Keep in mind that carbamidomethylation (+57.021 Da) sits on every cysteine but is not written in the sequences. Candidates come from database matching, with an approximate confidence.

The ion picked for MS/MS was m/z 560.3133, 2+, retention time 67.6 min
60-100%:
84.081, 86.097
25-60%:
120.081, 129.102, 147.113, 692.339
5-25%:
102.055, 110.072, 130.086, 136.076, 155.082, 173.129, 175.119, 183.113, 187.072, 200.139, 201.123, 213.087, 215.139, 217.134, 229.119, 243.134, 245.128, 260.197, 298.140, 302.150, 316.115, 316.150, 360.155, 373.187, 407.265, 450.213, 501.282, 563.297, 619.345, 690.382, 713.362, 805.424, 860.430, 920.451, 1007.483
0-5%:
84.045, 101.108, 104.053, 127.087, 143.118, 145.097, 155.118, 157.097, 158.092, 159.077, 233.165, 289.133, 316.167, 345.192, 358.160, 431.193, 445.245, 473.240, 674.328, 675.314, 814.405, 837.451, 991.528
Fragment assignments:
- 147.113: y1 +K
- 260.197: y2 +I
- 407.265: y3 +F
- 619.345: y5 +PD
- 690.382: y6 +A
- 837.451: y7 +F
- 991.528: y9 +GP
- 501.282: b5
- 713.362: b7 +PD
- 860.430: b8 +F
- 129.102: y1-H2O
- 130.086: y1-NH3
- 101.108: a1
- 302.150: GPF internal
- 316.167: PFA internal
- 360.155: PDF internal
- 373.187: GPFA internal
- 431.193: FAPD internal
- 473.240: PDFI internal
- 675.314: PFAPDF internal
- 84.081: imm. K-NH3
- 86.097: imm. L/I
- 120.081: imm. F
Top candidate: KGPFAPDFIK - very strong
PTMs: none | Chemical formula: C55H82N12O13 | Error: -0.3 ppm | Matched intensity: 54% | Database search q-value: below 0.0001 | Precursor neutral mass: 1118.612 Da

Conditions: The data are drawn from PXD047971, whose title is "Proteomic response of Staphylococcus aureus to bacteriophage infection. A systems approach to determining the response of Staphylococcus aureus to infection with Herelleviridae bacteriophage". organism=Staphylococcus aureus. The study asks how a phage-resistant clinical Staphylococcus aureus strain of sequence type 239 responds to infection with a Herelleviridae phage. Exponential cultures were either infected with phage vB_SauM-515A1 at MOI 10 or left uninfected for 30 min, in three biological replicates, and analysed by proteomics alongside transcriptomics. Conditions of this sample: strain: SA191REV (sequence type 239); material: cells; medium: LB. Digestion protease: trypsin. MS instrument: Q Exactive HF.